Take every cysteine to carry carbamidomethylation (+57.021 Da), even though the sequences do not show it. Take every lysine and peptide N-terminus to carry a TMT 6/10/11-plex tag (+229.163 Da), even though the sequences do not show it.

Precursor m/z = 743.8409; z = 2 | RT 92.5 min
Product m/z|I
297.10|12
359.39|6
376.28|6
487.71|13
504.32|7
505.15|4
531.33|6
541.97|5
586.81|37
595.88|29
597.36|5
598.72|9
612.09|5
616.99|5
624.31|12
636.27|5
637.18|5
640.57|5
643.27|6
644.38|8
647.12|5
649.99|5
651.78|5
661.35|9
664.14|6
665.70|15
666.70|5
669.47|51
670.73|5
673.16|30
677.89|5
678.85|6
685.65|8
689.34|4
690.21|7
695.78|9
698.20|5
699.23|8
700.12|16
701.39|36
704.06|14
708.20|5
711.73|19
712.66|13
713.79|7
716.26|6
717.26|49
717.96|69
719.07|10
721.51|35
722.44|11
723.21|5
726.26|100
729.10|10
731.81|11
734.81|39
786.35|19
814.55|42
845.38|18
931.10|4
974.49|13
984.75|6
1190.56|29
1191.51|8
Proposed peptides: {"EDAGVICSEFM": 0.99}
Modified residues: only the fixed ones
Monoisotopic mass: 1485.6683 Da
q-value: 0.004
Protein match: Scavenger receptor cysteine-rich type 1 protein M130 (CD163, Q86VB7)
Neutral mass: 1485.667 Da
Termini: one end was not made by the enzyme
Residues the ladder does not order: E1-V5, S8-E9, F10-M11
Labelled peaks: 814.55 is b6, 734.81 is precursor-H2O 2+, 701.39 is b5, 673.16 is y5, 1190.56 is b9, 786.35 is y6, 974.49 is b7, 297.10 is y2, 1191.51 is b9 13C

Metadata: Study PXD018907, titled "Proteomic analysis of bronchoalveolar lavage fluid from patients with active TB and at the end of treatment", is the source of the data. The sample derives from Homo sapiens. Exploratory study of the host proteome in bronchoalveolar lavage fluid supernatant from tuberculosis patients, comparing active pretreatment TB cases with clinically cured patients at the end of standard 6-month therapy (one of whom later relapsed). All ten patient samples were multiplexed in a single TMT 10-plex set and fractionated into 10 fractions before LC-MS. Experimental condition: material: bronchoalveolar lavage fluid supernatant; mixed groups: active TB pretreatment and end of treatment in one TMT set; extract: albumin and IgG depleted, C18 StageTip fractionated peptides; fraction: fraction 2. The digest was prepared with trypsin. Acquisition: CID on Orbitrap Fusion Lumos. The fragment scans are low resolution (about ±0.5 m/z).